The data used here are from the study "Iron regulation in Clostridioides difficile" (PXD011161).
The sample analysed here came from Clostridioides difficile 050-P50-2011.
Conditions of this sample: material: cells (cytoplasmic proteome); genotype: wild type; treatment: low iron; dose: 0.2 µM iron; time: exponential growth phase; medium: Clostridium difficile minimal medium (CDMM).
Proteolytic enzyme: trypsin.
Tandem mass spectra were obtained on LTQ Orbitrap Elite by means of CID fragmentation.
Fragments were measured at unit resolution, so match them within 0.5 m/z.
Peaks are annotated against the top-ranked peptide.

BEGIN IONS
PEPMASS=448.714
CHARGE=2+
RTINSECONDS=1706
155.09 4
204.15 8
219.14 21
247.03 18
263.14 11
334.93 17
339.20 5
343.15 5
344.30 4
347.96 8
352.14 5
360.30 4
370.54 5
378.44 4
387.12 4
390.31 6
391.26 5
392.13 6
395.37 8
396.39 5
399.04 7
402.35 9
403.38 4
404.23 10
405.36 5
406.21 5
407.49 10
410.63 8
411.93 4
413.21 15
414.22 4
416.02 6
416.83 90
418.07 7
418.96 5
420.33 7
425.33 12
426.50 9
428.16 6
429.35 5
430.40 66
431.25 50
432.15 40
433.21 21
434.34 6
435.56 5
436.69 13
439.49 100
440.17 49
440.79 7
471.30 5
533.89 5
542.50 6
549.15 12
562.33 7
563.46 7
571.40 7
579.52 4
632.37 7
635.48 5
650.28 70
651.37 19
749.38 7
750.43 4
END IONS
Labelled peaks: 204.15 [y2], 219.14 [a2], 247.03 [b2], 334.93 [y3], 347.96 [b3], 439.49 [prec-18^2+], 549.15 [y5], 650.28 [y6], 651.37 [y6 isotope], 749.38 [y7], 750.43 [y7 isotope]
Interpretation: M(ox)VTDVMGK
Probability: 0.99
PTMs: oxidation on M1 | Formula: C36H65N9O13S2 | Calculated monoisotopic mass: 895.4143 Da | Matched intensity: 31% | Bonds covered: 5 of 7 | Observed mass: 895.413 Da